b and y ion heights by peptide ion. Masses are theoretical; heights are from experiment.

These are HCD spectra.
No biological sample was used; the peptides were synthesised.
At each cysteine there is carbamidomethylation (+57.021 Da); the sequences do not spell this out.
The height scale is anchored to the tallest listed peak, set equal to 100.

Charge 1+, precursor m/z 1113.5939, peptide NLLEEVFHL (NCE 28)
228.134 29 b2
269.161 100 y2
341.218 38 b3
416.229 76 y3
515.298 41 y4
599.304 69 b5
644.340 19 y5
698.372 50 b6
845.440 48 b7
982.499 91 b8

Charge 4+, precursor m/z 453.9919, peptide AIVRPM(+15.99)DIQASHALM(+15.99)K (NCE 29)
147.113 10 y1
185.128 17 b2
294.148 4 y2
308.168 6 y5 2+
351.684 6 y6 2+
387.202 4 y7 2+
407.232 6 y3
451.232 3 y8 2+
458.557 2 y12 3+
478.269 8 y4
507.774 5 y9 2+
510.590 9 y13 3+
543.613 100 y14 3+
581.308 10 y15 3+
599.816 1 b11 2+
668.346 7 b12 2+
687.331 3 y12 2+
702.360 10 y6
773.397 15 y7
799.413 1 b7
901.456 4 y8

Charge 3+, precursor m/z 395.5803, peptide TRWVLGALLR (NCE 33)
175.119 42 y1
201.147 4 y3 2+
258.156 40 b2
288.203 18 y2
401.287 30 y3
444.235 27 b3
472.324 11 y4
529.346 100 y5
543.304 53 b4
642.430 13 y6
713.409 10 b6